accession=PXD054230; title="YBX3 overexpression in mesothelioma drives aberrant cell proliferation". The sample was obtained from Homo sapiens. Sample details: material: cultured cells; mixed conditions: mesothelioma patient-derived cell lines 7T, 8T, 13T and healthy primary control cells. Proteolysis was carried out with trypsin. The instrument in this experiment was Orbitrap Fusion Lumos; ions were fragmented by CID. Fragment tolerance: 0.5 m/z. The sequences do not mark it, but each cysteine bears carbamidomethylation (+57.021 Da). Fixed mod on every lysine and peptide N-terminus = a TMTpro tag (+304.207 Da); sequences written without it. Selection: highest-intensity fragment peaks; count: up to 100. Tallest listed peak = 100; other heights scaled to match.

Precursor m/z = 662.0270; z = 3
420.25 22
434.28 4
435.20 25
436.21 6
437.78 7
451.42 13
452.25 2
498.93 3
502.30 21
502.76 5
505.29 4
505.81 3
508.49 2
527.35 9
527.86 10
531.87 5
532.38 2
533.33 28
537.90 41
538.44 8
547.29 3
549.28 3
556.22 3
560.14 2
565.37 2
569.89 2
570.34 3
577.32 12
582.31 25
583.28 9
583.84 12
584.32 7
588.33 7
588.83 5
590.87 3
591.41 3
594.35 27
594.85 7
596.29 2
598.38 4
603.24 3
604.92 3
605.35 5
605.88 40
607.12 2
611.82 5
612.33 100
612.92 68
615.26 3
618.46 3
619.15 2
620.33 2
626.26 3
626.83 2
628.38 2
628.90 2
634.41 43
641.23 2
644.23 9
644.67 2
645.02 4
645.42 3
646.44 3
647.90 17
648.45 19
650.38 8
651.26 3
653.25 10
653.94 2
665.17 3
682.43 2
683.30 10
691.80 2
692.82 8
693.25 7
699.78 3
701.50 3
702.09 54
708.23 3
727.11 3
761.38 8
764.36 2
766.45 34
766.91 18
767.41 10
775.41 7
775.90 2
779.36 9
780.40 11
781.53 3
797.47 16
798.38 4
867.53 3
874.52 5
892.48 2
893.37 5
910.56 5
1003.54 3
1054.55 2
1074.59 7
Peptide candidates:
1. VEDIIEAINTFPYR	99%
PTMs: only the fixed ones
Calculated mass: 1983.0638 Da
Error: -2.3 ppm
Bond coverage: 10 of 13
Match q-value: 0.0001
Protein: Collagen alpha-1(XII) chain (COL12A1, Q99715)
Observed mass: 1983.059 Da
Residues whose order the peaks leave open: V1-E2, P12-R14
Identified fragments:
435.20  y3
436.21  y3 13C
533.33  b2
537.90  b7 2+
582.31  y4
583.28  y4 13C
594.35  b8 2+
612.33  y10 2+
648.45  b3
683.30  y5
702.09  b10 2+
761.38  b4
766.45  b11-H2O 2+
779.36  y6-H2O
780.40  y6-NH3
781.53  y6-NH3 13C
797.47  y6
798.38  y6 13C
874.52  b5
910.56  y7
1003.54  b6
1074.59  b7